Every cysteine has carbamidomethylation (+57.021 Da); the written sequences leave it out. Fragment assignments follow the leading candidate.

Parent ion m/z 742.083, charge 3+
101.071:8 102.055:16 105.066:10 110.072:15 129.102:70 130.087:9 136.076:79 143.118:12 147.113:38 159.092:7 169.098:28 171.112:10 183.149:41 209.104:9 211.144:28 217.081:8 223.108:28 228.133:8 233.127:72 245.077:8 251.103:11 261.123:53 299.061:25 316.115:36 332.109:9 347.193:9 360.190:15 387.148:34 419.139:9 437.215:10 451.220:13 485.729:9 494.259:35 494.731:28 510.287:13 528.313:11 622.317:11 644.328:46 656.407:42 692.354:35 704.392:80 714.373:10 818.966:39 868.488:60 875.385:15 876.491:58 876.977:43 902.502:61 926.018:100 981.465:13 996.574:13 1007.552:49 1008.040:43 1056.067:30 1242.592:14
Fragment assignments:
* 101.071 = immonium Q
* 129.102 = y1-H2O
* 130.087 = y1-NH3
* 136.076 = immonium Y
* 147.113 = y1
* 183.149 = a2
* 211.144 = b2
* 360.190 = int(PYV)
* 528.313 = y5
* 656.407 = y6
* 818.966 = y15++
* 868.488 = y8
* 876.491 = y16++
* 926.018 = y17++
* 996.574 = y9
* 1007.552 = y18++
* 1056.067 = y19++
Top candidate: IPYVDTQGQLIKPDKPNGIK [99%]
Modified residues: none | Elemental formula: C101H166N26O30 | Calculated monoisotopic mass: 2223.2263 Da | Cleavages seen: 10 of 19 | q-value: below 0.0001 | Precursor neutral mass: 2223.227 Da

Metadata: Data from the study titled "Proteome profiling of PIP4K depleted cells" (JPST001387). This one is from Homo sapiens. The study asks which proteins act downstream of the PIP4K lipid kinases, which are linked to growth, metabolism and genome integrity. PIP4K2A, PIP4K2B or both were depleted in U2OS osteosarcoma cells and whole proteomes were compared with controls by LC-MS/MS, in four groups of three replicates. The sample: strain: U2OS; material: cells. The proteins had been digested by trypsin. The mass spectrometer was Q Exactive.